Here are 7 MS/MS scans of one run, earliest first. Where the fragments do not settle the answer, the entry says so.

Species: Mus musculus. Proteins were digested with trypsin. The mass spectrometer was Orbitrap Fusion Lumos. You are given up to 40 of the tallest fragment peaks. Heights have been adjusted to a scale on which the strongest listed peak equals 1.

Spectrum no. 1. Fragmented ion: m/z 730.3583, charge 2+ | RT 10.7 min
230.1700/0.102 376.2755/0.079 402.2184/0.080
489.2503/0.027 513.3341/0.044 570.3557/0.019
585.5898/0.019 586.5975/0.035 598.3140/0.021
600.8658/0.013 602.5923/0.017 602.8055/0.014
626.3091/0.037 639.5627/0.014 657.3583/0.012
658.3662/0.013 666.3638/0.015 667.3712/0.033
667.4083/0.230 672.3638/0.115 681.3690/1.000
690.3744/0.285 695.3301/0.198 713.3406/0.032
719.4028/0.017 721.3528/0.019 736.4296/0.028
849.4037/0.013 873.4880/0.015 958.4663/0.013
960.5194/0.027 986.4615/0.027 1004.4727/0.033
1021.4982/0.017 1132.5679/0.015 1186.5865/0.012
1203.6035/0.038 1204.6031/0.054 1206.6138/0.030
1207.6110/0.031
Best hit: [TMT6plex]-GDSHS[Phospho]PGHK[TMT6plex] (near certain)
Share of listed intensity explained: 69%
Residues the ladder does not order: G1-D2
Annotation:
681.3690 p-H3PO4++
667.4083 y4
695.3301 b5-H3PO4
230.1700 tag ion
402.2184 b2
376.2755 y1
513.3341 y2
626.3091 b4
736.4296 y5-H3PO4
960.5194 y7-H3PO4
986.4615 b8-H3PO4
489.2503 b3
598.3140 a4
721.3528 p-H2O++
570.3557 y3
873.4880 y6-H3PO4
849.4037 b7-H3PO4

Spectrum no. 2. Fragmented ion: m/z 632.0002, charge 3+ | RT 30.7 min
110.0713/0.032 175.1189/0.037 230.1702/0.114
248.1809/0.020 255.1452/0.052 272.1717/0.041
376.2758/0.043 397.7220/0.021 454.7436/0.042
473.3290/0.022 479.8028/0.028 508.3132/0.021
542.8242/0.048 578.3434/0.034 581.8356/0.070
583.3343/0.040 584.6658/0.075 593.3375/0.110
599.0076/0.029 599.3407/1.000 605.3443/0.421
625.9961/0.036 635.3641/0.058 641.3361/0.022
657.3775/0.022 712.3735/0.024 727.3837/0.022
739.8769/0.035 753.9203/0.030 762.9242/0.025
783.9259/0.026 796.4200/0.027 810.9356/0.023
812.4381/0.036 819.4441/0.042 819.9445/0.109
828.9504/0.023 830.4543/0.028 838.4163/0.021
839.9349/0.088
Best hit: [TMT6plex]-LEK[TMT6plex]EGS[Phospho]AGGPGTPR (near certain)
Share of listed intensity explained: 53%
Residues the ladder does not order: L1-E4, G8-T12
Annotation:
599.3407 p-H3PO4+++
230.1702 tag ion
635.3641 b9-H3PO4++
255.1452 y2-NH3
542.8242 b6-H3PO4++
272.1717 y2
175.1189 y1
625.9961 p-H2O+++
578.3434 b7-H3PO4++
479.8028 b4++
762.9242 b12-H3PO4++
712.3735 y8
727.3837 y13-H3PO4++
641.3361 y7
838.4163 y10-H3PO4
508.3132 b5++

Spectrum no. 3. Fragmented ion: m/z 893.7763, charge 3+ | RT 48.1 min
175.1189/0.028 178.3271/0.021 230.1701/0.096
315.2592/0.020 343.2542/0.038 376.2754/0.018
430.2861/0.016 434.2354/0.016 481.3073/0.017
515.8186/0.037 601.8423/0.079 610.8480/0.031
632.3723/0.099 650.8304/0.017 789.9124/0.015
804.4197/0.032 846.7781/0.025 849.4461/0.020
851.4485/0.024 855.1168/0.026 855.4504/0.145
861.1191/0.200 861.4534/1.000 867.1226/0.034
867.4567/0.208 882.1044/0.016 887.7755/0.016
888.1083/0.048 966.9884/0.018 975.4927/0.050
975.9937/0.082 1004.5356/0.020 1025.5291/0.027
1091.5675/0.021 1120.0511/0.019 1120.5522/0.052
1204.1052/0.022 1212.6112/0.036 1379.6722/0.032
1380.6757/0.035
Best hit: [TMT6plex]-LSSSK[TMT6plex]S[Phospho]GDNSSSSLGDVVTGTR (very likely) or [TMT6plex]-LSS[Phospho]SK[TMT6plex]SGDNSSSSLGDVVTGTR (long shot) or [TMT6plex]-LSSS[Phospho]K[TMT6plex]SGDNSSSSLGDVVTGTR (long shot)
Share of listed intensity explained: 37%
Residues the ladder does not order: S3-K5, S6-D8, N9-S11, S13-L14, G15-D16, T19-T21
Annotation (first sequence):
861.1191 p-H3PO4+++
632.3723 y6
230.1701 tag ion
975.9937 b16-H3PO4++ 13C
601.8423 b8-H3PO4++
975.4927 b16-H3PO4++
888.1083 p-NH3+++
343.2542 b1
515.8186 b6-H3PO4++
1380.6757 y14 13C
1379.6722 y14
804.4197 y8
175.1189 y1
1091.5675 y11
1004.5356 y10
315.2592 a1
1120.0511 y21-H3PO4++
650.8304 b8++
481.3073 b5++
434.2354 y4
430.2861 b2
887.7755 p-H2O+++

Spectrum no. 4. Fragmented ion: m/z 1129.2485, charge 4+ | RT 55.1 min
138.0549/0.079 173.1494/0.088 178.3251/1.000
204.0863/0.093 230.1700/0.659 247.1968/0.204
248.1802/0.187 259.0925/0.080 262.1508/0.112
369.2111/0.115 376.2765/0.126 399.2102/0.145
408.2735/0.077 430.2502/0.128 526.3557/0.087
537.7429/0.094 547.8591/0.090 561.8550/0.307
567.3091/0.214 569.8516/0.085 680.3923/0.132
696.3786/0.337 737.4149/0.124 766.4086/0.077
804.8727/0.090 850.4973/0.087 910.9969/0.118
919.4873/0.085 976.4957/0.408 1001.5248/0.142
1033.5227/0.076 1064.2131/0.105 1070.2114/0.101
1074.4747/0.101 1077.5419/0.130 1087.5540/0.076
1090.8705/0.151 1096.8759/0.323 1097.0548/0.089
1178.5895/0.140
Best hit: [TMT6plex]-AEHLGLS[Phospho]GADSDEDPAK[TMT6plex]SASGGDLNGC[Methylthio]VTTPNS[Phospho]PSLHSR (toss-up) or [TMT6plex]-AEHLGLSGADS[Phospho]DEDPAK[TMT6plex]SASGGDLNGC[Methylthio]VTTPNS[Phospho]PSLHSR (toss-up)
Annotation (first sequence):
230.1700 tag ion
976.4957 y9-H3PO4
696.3786 y6
567.3091 b3
399.2102 y3
1178.5895 y11-H3PO4
680.3923 b4
1077.5419 y10-H3PO4
430.2502 b2
737.4149 b5
369.2111 b5++
262.1508 y2
1074.4747 y9
537.7429 y9++
804.8727 b14-H3PO4++
526.3557 PAK[TMT6plex] internal
850.4973 b6

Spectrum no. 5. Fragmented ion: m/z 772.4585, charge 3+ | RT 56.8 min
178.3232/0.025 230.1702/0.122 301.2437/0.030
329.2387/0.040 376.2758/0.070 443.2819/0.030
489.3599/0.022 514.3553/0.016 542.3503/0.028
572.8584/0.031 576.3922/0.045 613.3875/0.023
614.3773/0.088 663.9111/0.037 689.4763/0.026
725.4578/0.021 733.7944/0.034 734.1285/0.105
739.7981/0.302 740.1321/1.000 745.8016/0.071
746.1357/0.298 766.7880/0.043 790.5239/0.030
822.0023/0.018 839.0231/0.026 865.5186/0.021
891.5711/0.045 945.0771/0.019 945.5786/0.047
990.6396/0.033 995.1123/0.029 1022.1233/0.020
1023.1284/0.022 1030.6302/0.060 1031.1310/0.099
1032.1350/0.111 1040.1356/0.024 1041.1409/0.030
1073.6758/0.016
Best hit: [TMT6plex]-VNVASSK[TMT6plex]T[Phospho]VTTLSIK[TMT6plex] (very likely) or [TMT6plex]-VNVAS[Phospho]SK[TMT6plex]TVTTLSIK[TMT6plex] (long shot) or [TMT6plex]-VNVASS[Phospho]K[TMT6plex]TVTTLSIK[TMT6plex] (long shot)
Share of listed intensity explained: 35%
Residues the ladder does not order: S5-K7
Annotation (first sequence):
739.7981 p-H3PO4+++
230.1702 tag ion
614.3773 b8-H3PO4++
376.2758 y1
576.3922 y3
891.5711 y6
766.7880 p-NH3+++
329.2387 b1
663.9111 b9-H3PO4++
990.6396 y7
572.8584 b7++
790.5239 y5
443.2819 b2
301.2437 a1
542.3503 b3
689.4763 y4
613.3875 b4
489.3599 y2
945.0771 y14-H3PO4++
1073.6758 y8-H3PO4
514.3553 a3

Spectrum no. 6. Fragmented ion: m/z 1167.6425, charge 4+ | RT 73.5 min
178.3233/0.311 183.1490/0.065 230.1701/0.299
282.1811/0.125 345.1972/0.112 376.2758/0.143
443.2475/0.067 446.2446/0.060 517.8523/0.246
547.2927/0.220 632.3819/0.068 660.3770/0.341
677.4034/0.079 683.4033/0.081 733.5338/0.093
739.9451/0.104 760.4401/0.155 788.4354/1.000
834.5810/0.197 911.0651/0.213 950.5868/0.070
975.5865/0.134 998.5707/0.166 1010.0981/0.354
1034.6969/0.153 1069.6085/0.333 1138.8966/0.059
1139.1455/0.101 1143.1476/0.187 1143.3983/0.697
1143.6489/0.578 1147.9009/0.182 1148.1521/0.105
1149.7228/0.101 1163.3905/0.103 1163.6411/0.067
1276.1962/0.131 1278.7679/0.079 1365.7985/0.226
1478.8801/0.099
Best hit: [TMT6plex]-DTTLQPLAPIALK[TMT6plex]ES[Phospho]PSSQSASSLEVLSEDTVTK[TMT6plex]K[TMT6plex] (very likely)
Share of listed intensity explained: 87%
Residues the ladder does not order: P6-L7, P9-K13, P16-V26, T31-V32
Annotation:
788.4354 b5
1143.3983 p-H3PO4++++ 13C
1143.6489 p-H3PO4++++ 13C2
1010.0981 b15-H3PO4++
660.3770 b4
1069.6085 b8
230.1701 tag ion
517.8523 y5++
1365.7985 y8
547.2927 b3
911.0651 b13++
834.5810 y3
1143.1476 p-H3PO4++++
998.5707 b7
760.4401 a5
1034.6969 y5
376.2758 y1
975.5865 b14++
1276.1962 y20++
282.1811 PLA internal
345.1972 b1
739.9451 y9++
1163.3905 p-NH3++++
1149.7228 y6
1478.8801 y9
733.5338 y2
683.4033 y8++
1278.7679 y7
632.3819 a4
1163.6411 p-NH3++++ 13C
446.2446 b2

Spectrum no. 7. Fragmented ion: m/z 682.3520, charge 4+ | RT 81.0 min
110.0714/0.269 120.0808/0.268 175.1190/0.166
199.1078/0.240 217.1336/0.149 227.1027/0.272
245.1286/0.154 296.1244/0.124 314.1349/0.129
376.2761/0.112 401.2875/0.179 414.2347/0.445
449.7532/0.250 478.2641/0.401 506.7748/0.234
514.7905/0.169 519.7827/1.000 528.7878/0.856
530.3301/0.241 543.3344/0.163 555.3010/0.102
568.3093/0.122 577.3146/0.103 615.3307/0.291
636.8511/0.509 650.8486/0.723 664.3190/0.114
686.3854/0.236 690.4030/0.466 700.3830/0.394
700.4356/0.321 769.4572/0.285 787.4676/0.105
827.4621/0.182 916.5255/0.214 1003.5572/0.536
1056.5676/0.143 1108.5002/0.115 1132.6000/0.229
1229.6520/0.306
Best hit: [TMT6plex]-EAIFHAGTPFVPESFS[Phospho]GLELLR (very likely) or [TMT6plex]-EAIFHAGTPFVPES[Phospho]FSGLELLR (long shot)
Share of listed intensity explained: 86%
Residues the ladder does not order: E1-I3, P12-S16, G17-L18
Annotation (first sequence):
519.7827 b8-H2O++
528.7878 b8++
650.8486 b10++
1003.5572 y9-H3PO4
690.4030 b4
414.2347 b5++
478.2641 b7++
700.3830 b11++
700.4356 y6
1229.6520 y11-H3PO4
615.3307 y11-H3PO4++
769.4572 y7-H3PO4
227.1027 PE internal
110.0714 imm. H
120.0808 imm. F
449.7532 b6++
530.3301 y4
199.1078 TP internal
1132.6000 y10-H3PO4
916.5255 y8-H3PO4
827.4621 b5
401.2875 y3
175.1190 y1
543.3344 b3
245.1286 PF internal
217.1336 PF-CO internal
1056.5676 b8
314.1349 PES internal
296.1244 PES-H2O internal
568.3093 b9-H2O++
664.3190 y11++
577.3146 b9++